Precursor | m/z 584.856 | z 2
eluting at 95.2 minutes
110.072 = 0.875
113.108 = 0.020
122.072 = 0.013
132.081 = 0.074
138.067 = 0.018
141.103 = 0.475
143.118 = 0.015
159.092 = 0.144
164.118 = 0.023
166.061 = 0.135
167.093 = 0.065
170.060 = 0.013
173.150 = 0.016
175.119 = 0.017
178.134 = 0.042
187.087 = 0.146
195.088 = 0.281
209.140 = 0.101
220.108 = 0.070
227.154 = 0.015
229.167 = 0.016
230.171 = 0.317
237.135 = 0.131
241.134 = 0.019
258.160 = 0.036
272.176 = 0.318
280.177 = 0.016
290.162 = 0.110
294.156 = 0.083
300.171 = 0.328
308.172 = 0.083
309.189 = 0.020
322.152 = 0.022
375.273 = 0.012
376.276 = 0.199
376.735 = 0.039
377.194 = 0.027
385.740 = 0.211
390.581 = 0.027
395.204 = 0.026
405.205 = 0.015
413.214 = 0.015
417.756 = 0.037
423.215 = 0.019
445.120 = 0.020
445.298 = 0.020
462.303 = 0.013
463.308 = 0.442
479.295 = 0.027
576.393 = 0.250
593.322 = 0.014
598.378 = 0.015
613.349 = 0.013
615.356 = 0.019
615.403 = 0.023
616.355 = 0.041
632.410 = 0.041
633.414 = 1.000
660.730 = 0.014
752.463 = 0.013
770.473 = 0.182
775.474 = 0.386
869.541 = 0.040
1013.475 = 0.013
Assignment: LWVHGLSK[TMT6plex] (prob. 98%)
Modifications: a TMT 6/10/11-plex tag on K8 | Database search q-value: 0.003 | Measured neutral mass: 1167.697 Da | Order not fixed by the main ion series: L1-W2
Fragment assignments: H immonium 110.07 | W immonium 159.09 | internal HG-CO 167.09 | internal HG 195.09 | internal VH-CO 209.14 | cleaved tag 230.17 | internal VH 237.14 | a2 272.18 | internal VHG 294.16 | b2 300.17 | internal HGL 308.17 | y1 376.28 | y5-H2O^2+ 376.74 | y5^2+ 385.74 | internal HGLS 395.20 | internal WVH 423.22 | y2-H2O 445.30 | y2 463.31 | y3 576.39 | b5 593.32 | y4-H2O 615.40 | y4 633.41 | y5-H2O 752.46 | y5 770.47 | y6 869.54

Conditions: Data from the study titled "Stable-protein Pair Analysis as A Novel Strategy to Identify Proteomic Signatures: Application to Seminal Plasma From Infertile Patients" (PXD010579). Organism: Homo sapiens. Conditions of this sample: material: seminal plasma. Enzyme: trypsin. The measurements used LTQ Orbitrap Velos as the mass spectrometer and HCD for fragmentation.